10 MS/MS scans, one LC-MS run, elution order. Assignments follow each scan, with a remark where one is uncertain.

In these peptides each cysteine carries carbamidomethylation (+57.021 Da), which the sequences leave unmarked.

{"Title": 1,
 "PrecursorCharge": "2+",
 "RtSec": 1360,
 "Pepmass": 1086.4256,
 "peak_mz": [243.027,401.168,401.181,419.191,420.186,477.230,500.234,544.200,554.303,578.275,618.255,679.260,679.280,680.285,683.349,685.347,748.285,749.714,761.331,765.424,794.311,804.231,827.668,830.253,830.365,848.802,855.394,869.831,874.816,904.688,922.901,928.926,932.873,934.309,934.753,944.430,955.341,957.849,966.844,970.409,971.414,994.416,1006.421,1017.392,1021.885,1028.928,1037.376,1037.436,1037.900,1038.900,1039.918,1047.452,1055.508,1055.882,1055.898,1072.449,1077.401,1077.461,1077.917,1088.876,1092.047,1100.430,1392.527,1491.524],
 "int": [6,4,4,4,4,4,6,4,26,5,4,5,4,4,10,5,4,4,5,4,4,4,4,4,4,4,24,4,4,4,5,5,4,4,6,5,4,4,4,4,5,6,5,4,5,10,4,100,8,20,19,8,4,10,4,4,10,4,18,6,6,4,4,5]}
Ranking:
- REDYDS(ph)VEQDGDEPGPQR	85%
Modifications: phosphorylation on S6; Elemental formula: C84H127N26O40P; Bond coverage: 6 of 17; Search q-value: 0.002
Marked peaks: precursor-H3PO4²⁺ = 1037.436, y5 = 554.303, y8 = 855.394, precursor-NH3²⁺ = 1077.917, y6 = 683.349, b5 = 679.260, y9 = 970.409, b3 = 401.181, b6-H3PO4 = 748.285

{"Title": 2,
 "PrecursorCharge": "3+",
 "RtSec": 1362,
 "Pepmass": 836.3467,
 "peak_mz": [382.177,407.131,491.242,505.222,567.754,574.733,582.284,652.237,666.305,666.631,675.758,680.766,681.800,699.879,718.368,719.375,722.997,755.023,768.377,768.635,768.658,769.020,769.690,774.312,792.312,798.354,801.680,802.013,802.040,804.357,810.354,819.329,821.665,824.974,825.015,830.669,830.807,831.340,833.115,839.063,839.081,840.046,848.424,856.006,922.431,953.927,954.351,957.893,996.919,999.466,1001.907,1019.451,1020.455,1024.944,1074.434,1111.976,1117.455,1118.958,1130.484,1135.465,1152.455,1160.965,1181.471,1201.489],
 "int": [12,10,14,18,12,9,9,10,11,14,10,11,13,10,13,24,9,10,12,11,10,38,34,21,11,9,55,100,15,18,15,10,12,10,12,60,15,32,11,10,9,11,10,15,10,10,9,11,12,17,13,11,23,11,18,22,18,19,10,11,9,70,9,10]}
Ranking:
- SVSSGSSEIKS(ph)DDEGDENLQDTK	65%
- SVSSGSS(ph)EIKSDDEGDENLQDTK	25%
The fragments leave the site open.
Marked peaks (best match): y21²⁺ = 1160.965, precursor-NH3³⁺ = 830.669, y21-H3PO4²⁺ = 1111.976, y21³⁺ = 774.312, y20²⁺ = 1117.455, b6 = 505.222, b16²⁺ = 830.807, y4 = 491.242, y6 = 718.368, y17²⁺ = 1001.907, y19-H3PO4²⁺ = 1024.944, y12-H2O²⁺ = 680.766, y9 = 1019.451, y10-H2O = 1130.484, y22-H2O²⁺ = 1201.489, y21-NH3²⁺ = 1152.455

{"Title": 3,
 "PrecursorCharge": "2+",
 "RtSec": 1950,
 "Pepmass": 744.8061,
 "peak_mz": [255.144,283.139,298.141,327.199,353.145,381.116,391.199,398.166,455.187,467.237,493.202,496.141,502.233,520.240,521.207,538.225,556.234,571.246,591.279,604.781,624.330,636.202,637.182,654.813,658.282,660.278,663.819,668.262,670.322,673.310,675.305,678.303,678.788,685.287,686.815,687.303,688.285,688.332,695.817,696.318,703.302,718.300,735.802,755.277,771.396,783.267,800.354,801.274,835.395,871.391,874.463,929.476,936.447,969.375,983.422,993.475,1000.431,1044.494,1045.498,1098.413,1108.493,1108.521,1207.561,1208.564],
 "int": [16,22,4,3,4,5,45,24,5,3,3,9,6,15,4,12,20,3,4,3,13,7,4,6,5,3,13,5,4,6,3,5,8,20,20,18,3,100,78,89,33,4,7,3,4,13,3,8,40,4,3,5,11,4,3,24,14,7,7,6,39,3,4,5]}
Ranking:
- NS(ph)VN(deam)GTFPAEPM(ox)K	90%
Modifications: phosphorylation on S2, deamidation on N4 and oxidation on M12; Elemental formula: C60H94N15O25PS; Bond coverage: 9 of 12
Marked peaks: y6 = 688.332, precursor-H3PO4²⁺+i = 696.318, precursor-H3PO4²⁺ = 695.817, y3 = 391.199, y7 = 835.395, y10 = 1108.493, b7-H3PO4 = 703.302, b4-H3PO4 = 398.166, y9 = 993.475, b3-H3PO4 = 283.139, b6-H3PO4 = 556.234, y4 = 520.240, b10-H3PO4 = 1000.431, y6-CH4SO = 624.330, b7-H2O = 783.267, y8 = 936.447, b4 = 496.141, y12-H2O²⁺ = 678.788, b7 = 801.274, y10-CH4SO+i = 1045.498, y10-CH4SO = 1044.494, precursor-H2O²⁺ = 735.802, b6-H2O = 636.202, b10 = 1098.413, y4-H2O = 502.233, b3 = 381.116, y11+i = 1208.564, b5-H3PO4 = 455.187, y11 = 1207.561, y5 = 591.279, b9-H3PO4 = 871.391, b6-NH3 = 637.182, y6-H2O = 670.322, y7-CH4SO = 771.396, b9 = 969.375, y3-CH4SO = 327.199, b8-H3PO4 = 800.354

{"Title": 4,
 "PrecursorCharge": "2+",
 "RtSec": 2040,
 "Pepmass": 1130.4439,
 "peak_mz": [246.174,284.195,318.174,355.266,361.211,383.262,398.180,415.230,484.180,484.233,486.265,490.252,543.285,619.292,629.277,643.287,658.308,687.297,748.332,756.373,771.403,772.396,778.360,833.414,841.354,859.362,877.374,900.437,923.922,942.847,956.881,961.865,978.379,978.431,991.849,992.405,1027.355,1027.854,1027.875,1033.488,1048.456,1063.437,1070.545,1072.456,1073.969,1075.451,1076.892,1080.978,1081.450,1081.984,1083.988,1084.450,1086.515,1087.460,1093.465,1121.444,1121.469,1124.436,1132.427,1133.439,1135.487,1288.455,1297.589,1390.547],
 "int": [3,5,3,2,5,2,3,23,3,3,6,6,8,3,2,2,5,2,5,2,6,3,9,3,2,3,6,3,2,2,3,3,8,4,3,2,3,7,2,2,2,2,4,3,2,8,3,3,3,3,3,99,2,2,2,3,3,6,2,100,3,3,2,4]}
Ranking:
- S(ph)SSSGGGSSGDEDGLELDGAPGGGK	25%
- SSSSGGGSS(ph)GDEDGLELDGAPGGGK	20%
- SSSSGGGS(ph)SGDEDGLELDGAPGGGK	15%
- SSSS(ph)GGGSSGDEDGLELDGAPGGGK	10%
The fragments leave the site open.
Marked peaks (best match): y5 = 415.230, y17-H2O²⁺ = 778.360, y7 = 543.285, y9 = 771.403, y6 = 486.265, y8 = 658.308, y12 = 1070.545, precursor-H2O²⁺ = 1121.444, y10 = 900.437, y4 = 318.174, y19²⁺ = 859.362, precursor-H3PO4²⁺ = 1081.450, y14-NH3 = 1297.589

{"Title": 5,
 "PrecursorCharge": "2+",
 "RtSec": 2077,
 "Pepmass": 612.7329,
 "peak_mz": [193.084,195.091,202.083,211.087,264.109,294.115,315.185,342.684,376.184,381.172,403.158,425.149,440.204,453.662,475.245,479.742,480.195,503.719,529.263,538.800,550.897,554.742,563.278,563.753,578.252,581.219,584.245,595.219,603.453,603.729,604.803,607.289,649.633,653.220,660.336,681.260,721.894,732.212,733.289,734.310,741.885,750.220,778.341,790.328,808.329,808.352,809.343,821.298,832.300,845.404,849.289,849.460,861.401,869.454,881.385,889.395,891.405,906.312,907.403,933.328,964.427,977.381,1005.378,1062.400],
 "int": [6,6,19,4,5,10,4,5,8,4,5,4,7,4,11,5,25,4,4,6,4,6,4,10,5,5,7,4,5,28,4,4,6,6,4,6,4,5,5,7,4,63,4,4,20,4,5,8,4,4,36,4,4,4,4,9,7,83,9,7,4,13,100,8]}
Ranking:
- HSS(ph)WGDVGVGGS	60%
- HS(ph)SWGDVGVGGS	40%
The fragments leave the site open.
Marked peaks (best match): b9 = 1005.378, b8 = 906.312, b6 = 750.220, b7 = 849.289, precursor-H2O²⁺ = 603.729, b4-H3PO4 = 480.195, b8-H3PO4 = 808.329, y3-H2O = 202.083, a9 = 977.381, y6 = 475.245, b3-H3PO4 = 294.115, b9-H3PO4 = 907.403, a7 = 821.298, y5 = 376.184, b10 = 1062.400, b6-H2O = 732.212, b8²⁺ = 453.662, b7²⁺ = 425.149, b10-H3PO4 = 964.427

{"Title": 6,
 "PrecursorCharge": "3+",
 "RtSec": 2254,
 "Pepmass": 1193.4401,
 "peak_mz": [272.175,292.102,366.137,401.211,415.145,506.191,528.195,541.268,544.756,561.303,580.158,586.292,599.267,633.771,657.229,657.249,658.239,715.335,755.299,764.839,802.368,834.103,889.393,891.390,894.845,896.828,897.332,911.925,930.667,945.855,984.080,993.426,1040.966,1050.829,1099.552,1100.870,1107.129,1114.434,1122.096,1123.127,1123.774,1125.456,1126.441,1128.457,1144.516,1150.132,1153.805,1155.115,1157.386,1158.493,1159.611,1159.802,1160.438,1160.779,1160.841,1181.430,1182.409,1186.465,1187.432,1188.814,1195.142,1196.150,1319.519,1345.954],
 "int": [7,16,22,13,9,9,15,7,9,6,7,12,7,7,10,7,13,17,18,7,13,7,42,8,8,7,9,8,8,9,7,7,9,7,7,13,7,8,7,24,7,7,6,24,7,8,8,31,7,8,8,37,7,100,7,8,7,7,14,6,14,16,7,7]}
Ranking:
- ESES(ph)ALMEDRDESEVS(ph)DEGGS(ph)PISSEGQEPR	25%
- ES(ph)ESALMEDRDESEVS(ph)DEGGS(ph)PISSEGQEPR	15%
- ESES(ph)ALMEDRDES(ph)EVSDEGGS(ph)PISSEGQEPR	15%
- ESESALMEDRDES(ph)EVS(ph)DEGGS(ph)PISSEGQEPR	10%
The fragments leave the site open.
Marked peaks (best match): precursor-H3PO4³⁺ = 1160.779, y8 = 889.393, y6 = 715.335, precursor-H2O³⁺ = 1187.432, y7 = 802.368, y3 = 401.211, y5 = 586.292, b4-H3PO4 = 415.145, y17²⁺ = 945.855, y10-H2O²⁺ = 541.268, y11²⁺ = 633.771, y10 = 1099.552, y2 = 272.175, b6-H3PO4 = 599.267

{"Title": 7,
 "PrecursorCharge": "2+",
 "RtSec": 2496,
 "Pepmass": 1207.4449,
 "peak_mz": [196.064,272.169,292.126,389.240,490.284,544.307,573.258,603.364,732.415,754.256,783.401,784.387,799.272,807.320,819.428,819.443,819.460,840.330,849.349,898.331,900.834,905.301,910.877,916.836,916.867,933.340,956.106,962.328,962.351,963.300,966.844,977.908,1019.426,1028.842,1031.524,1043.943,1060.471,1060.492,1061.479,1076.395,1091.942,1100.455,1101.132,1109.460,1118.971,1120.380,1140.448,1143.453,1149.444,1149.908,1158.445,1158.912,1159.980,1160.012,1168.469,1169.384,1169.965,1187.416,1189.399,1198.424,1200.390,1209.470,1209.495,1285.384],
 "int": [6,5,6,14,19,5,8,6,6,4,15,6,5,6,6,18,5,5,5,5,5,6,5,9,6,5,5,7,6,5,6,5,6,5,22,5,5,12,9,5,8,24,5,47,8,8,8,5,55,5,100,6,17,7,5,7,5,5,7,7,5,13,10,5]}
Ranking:
- DTYSDRS(ph)GS(ph)SS(ph)PDSEITELK	20%
- DTYSDRS(ph)GSS(ph)S(ph)PDSEITELK	15%
- DTYS(ph)DRSGS(ph)SS(ph)PDSEITELK	10%
- DTYS(ph)DRSGSS(ph)S(ph)PDSEITELK	10%
The fragments leave the site open.
Marked peaks (best match): precursor-H3PO4²⁺ = 1158.445, y9 = 1031.524, y4 = 490.284, y7 = 819.443, y3 = 389.240, y15²⁺ = 916.836, precursor-H2O²⁺ = 1198.424, b8 = 962.328, y5 = 603.364, b7 = 905.301, b7-H3PO4 = 807.320, y6 = 732.415, y19²⁺ = 1149.908, b11-H3PO4 = 1285.384, b18-H3PO4²⁺ = 1028.842

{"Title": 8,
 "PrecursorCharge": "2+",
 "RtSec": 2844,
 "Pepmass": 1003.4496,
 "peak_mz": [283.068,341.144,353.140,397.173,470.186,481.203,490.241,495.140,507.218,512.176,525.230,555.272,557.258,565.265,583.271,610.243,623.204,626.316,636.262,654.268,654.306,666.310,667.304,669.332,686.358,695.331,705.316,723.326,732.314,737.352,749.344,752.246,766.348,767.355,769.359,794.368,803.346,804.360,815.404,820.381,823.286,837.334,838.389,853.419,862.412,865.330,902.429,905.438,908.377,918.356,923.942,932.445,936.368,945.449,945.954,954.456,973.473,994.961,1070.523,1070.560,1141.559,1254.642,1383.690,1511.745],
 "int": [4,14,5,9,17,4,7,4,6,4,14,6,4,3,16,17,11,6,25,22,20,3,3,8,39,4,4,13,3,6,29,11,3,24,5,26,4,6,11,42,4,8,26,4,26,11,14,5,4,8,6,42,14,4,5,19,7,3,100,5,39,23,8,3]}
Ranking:
- TT(ph)PDQELAPASEPVWER	85%
- T(ph)TPDQELAPASEPVWER	10%
The fragments leave the site open.
Modifications: phosphorylation on T2; Elemental formula: C84H129N22O33P; Bond coverage: 11 of 16
Marked peaks (best match): y9 = 1070.523, y10 = 1141.559, y5 = 686.358, y15²⁺ = 862.412, b8-H3PO4 = 838.389, b7-H3PO4 = 767.355, y11 = 1254.642, b6-H3PO4 = 654.268, internal PDQELA = 654.306, precursor-H3PO4²⁺ = 954.456, internal PDQE = 470.186, internal PDQEL = 583.271, b8 = 936.368, internal PDQ = 341.144, b5-H3PO4 = 525.230, y7 = 902.429, b5 = 623.204, b7 = 865.330, b6 = 752.246, y6 = 815.404, b4-H3PO4 = 397.173, y12 = 1383.690, y5-NH3 = 669.332, a7 = 837.334, b8-H2O = 918.356, y8 = 973.473, y3 = 490.241, b4 = 495.140, y15-H2O²⁺ = 853.419, b2 = 283.068, a8 = 908.377, y13 = 1511.745

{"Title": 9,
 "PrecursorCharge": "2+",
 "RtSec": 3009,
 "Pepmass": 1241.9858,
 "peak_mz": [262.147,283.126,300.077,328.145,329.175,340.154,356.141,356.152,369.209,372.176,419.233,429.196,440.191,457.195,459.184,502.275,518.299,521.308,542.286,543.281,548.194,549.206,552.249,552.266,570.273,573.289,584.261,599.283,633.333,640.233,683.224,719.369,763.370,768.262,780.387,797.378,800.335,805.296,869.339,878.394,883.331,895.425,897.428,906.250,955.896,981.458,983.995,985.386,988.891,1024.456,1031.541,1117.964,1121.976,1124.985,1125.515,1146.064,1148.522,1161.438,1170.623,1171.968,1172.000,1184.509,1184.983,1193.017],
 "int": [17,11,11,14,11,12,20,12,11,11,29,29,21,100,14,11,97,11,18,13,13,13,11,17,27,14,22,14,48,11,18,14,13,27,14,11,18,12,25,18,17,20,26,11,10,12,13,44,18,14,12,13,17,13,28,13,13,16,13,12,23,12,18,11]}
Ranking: no confident match

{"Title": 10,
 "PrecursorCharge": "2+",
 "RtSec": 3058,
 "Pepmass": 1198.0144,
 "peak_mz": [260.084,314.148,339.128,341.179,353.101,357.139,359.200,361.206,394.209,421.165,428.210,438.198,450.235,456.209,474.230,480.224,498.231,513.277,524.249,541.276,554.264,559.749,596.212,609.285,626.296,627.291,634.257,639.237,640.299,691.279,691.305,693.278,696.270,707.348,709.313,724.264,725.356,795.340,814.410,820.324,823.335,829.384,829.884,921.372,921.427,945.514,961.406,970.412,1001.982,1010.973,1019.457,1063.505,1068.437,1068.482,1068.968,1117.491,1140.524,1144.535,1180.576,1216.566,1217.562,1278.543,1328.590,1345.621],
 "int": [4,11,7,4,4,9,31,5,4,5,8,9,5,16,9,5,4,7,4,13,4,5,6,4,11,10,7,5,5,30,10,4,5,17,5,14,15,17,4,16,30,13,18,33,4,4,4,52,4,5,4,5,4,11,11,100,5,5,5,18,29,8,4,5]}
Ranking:
- DGSPVPSS(ph)PFQVPVTEGCDPSR	98%
Modifications: phosphorylation on S8; Elemental formula: C98H152N27O39PS; Bond coverage: 13 of 21; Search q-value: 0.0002
Marked peaks: y10 = 1117.491, y17²⁺ = 970.412, y8 = 921.372, y3 = 359.200, y6 = 691.279, y11 = 1216.566, y15-H3PO4²⁺+i = 829.884, y7 = 820.324, b5 = 456.209, internal PSS(ph)PFQ = 724.264, y15-H3PO4²⁺ = 829.384, y19²⁺ = 1068.482, b4 = 357.139, y4 = 474.230, b5-H2O = 438.198, a5 = 428.210, b12 = 1278.543, b4-H2O = 339.128, y5 = 634.257, internal PSS(ph)PF = 596.212, b8-H3PO4 = 709.313, b12-H3PO4 = 1180.576, b7 = 640.299, y21²⁺ = 1140.524, y17-H3PO4²⁺ = 921.427, internal GSPV = 341.179, b3 = 260.084, y17-H2O²⁺ = 961.406

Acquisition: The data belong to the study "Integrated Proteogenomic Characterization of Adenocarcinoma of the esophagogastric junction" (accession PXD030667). Taxonomy: Homo sapiens. Proteogenomic study of adenocarcinoma of the esophagogastric junction (AEG), profiling the proteome and phosphoproteome of tumor tissues and paired normal adjacent tissues from 103 untreated patients. Tumor versus normal differences and proteomic subtypes of tumors were examined. The protein sample was treated with trypsin for digestion. MS instrument: autoflex.